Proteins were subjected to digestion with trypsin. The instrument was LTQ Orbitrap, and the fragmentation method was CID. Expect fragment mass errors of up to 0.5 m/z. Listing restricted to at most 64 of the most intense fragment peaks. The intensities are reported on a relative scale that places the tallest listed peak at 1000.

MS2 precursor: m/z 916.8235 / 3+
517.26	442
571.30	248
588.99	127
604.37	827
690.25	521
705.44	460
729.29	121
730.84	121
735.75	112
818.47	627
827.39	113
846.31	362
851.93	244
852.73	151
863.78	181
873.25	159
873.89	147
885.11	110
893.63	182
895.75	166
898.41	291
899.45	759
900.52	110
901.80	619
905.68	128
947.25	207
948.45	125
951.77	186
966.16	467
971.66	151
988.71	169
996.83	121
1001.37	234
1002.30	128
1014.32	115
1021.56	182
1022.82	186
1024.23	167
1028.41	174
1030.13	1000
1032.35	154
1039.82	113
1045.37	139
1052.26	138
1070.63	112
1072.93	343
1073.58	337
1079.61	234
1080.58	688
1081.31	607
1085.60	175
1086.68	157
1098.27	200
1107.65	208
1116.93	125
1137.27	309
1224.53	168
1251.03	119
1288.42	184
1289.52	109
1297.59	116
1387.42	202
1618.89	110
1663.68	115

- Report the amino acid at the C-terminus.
  K (lysine).

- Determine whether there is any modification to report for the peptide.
  Yes. Modification list: acetylation on the N-terminus.

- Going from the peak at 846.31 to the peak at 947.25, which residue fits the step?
  With a residue mass of 101.05, threonine (T) matches the gap of 100.94.

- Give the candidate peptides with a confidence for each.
  1. (+42.01)-STASSITGVTVELVEFPAVLTSPATTK: very strong

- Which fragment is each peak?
  517.26 y5+; 604.37 y6+; 705.44 y7+; 818.47 y8+; 988.71 y10+; 1085.60 y11+; 730.84 y14++; 851.93 y16++; 901.80 y17++; 1001.37 y19++; 1030.13 y20++; 1080.58 y21++; 1137.27 y22++; 1224.53 y24++; 690.25 b7+; 846.31 b9+; 947.25 b10+; 1288.42 b13+; 1663.68 b16+; 966.16 b19++; 1022.82 b20++; 1072.93 b21++; 1116.93 b22++; 571.30 b6-H2O+; 729.29 b8-H2O+; 1028.41 b11-H2O+; 1107.65 b22-H2O++; 1289.52 b13+ isotope